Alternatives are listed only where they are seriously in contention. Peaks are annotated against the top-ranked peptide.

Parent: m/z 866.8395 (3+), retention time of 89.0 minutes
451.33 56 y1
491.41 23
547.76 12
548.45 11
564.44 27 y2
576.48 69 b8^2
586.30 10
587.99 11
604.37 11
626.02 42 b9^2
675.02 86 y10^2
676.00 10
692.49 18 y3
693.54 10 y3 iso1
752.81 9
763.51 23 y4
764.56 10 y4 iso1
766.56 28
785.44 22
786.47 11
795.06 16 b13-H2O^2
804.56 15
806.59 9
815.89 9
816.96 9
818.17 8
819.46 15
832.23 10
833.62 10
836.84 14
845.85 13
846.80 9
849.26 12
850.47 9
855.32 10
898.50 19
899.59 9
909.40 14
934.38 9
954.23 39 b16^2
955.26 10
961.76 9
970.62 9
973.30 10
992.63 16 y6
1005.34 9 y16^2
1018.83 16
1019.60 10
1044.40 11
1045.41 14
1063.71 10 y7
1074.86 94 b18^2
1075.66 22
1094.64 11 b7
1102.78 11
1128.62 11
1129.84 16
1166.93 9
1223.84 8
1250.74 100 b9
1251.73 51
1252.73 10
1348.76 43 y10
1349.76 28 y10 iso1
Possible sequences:
1) (+304.21)-TALYDLLGVPSTATQAQIK(+304.21) (99%)
Modified residues: a TMTpro tag on the N-terminus and a TMTpro tag on K19; Elemental formula: C105[13C]14H198N24[15N]4O35; Precursor error: +1.6 ppm; Bonds covered: 10 of 18; Organism: Homo sapiens; Measured neutral mass: 2597.497 Da; Order taken from the database: T1-L3, Y4-L7, P10-T12, T14-Q15

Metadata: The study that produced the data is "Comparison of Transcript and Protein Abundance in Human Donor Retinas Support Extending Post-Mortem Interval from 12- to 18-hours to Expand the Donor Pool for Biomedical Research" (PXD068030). organism=Homo sapiens. Conditions of this sample: material: retina (macular punch inferior to fovea); mixed in multiplex: post-mortem interval 12 h and 18 h, 7 donors; fraction: high pH fraction 34% acetonitrile. The peptides result from digestion with trypsin. How were the spectra acquired? On Orbitrap Eclipse, using CID. The fragment scans are low resolution (about ±0.5 m/z).